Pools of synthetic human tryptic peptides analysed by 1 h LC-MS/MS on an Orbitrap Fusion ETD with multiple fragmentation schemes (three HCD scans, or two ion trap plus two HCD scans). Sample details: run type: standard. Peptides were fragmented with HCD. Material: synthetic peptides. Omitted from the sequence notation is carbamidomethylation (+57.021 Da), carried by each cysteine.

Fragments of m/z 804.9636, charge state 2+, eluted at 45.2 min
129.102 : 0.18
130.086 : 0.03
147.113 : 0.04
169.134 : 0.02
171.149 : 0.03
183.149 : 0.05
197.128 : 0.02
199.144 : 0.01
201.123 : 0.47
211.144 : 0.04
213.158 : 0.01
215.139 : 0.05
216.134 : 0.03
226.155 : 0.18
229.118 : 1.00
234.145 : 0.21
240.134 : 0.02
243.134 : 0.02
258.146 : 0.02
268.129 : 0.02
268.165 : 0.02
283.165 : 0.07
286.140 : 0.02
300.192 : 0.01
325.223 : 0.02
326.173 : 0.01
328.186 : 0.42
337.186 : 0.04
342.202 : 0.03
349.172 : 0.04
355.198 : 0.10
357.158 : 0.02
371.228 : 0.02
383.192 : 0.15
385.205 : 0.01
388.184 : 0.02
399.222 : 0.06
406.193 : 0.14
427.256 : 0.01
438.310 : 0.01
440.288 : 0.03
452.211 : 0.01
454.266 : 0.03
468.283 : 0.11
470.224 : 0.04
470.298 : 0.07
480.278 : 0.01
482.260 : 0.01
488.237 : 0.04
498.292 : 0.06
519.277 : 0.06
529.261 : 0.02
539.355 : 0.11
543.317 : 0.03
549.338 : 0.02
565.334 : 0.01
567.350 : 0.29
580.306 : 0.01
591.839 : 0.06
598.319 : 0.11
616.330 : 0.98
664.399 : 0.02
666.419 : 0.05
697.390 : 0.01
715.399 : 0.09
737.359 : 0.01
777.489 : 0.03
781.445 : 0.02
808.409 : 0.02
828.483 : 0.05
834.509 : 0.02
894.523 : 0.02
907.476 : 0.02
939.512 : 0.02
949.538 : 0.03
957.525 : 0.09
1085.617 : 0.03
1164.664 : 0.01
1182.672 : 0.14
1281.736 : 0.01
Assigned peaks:
147.11 y1 +K
234.15 y2 +S
349.17 y3 +D
406.19 y4 +G
519.28 y5 +L
616.33 y6 +P
715.40 y7 +V
828.48 y8 +L
957.53 y9 +E
1085.62 y10 +K
543.32 y10^2+
1182.67 y11 +P
591.84 y11^2+
1281.74 y12 +V
229.12 b2 +DL
328.19 b3 +V
427.26 b4 +V
781.45 b7 +PKE
894.52 b8 +L
129.10 y1-18
130.09 y1-17
216.13 y2-18
388.18 y4-18
598.32 y6-18
697.39 y7-18
939.51 y9-18
1164.66 y11-18
201.12 a2
300.19 a3
169.13 int VP-28
171.15 int VV-28
183.15 int PL-28
197.13 int VP
199.14 int VV
211.14 int PL
213.16 int LV
215.14 int EL-28
226.16 int PK
240.13 int KE-18
243.13 int EL
258.15 int KE
268.17 int PLG
286.14 int LGD
325.22 int VPK
337.19 int PKE-18
342.20 int ELV
355.20 int PKE
371.23 int KEL
383.19 int PLGD
454.27 int VPKE
468.28 int PKEL
470.22 int PLGDS
470.30 int KELV
567.35 int PKELV
664.40 int PKELVP
Shortlist:
#1 DLVVPKELVPLGDSK (prob. 99%)
PTMs: none | Molecular formula: C73H125N17O23 | Share of listed intensity explained: 89% | Bond coverage: 13 of 14 | Neutral mass: 1607.913 Da | Order taken from the database: D1-L2